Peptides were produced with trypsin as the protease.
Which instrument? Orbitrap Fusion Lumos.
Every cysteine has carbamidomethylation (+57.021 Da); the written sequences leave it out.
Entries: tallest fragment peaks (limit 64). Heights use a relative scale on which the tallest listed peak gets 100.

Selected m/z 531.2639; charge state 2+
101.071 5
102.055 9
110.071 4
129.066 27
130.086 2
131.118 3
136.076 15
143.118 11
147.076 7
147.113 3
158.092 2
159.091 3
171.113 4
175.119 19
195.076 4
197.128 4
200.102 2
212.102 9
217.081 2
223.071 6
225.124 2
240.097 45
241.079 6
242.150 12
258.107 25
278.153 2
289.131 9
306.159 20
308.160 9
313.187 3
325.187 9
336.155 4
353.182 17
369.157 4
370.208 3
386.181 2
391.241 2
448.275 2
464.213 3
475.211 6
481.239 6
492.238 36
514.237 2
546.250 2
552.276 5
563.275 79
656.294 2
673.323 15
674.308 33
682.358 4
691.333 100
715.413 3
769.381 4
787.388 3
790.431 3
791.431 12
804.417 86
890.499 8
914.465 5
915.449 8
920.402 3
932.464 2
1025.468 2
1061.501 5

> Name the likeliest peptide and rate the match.
EQIQAWMR (confidence 99%)

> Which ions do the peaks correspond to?
immonium Q	101.071
a1	102.055
y1-17	158.092
immonium W	159.091
y1	175.119
internal-QA	200.102
b2-18	240.097
b2-17	241.079
internal-QI	242.150
b2	258.107
y2-17	289.131
y2	306.159
internal-IQA	313.187
b3-18	353.182
internal-QIQ	370.208
internal-QAW	386.181
y3-17	475.211
b4-18	481.239
y3	492.238
y4-17	546.250
b5-18	552.276
y4	563.275
y5-17	674.308
y5	691.333
y6-17	787.388
y6	804.417
y7-17	915.449

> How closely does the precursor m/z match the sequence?
Calculated m/z: 531.2635; error: +0.8 ppm.

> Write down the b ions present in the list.
b2.

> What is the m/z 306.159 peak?
m/z 306.159 = y2; the last 2 residues (MR), charge 1+.

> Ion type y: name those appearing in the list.
y1, y2, y3, y4, y5 and y6.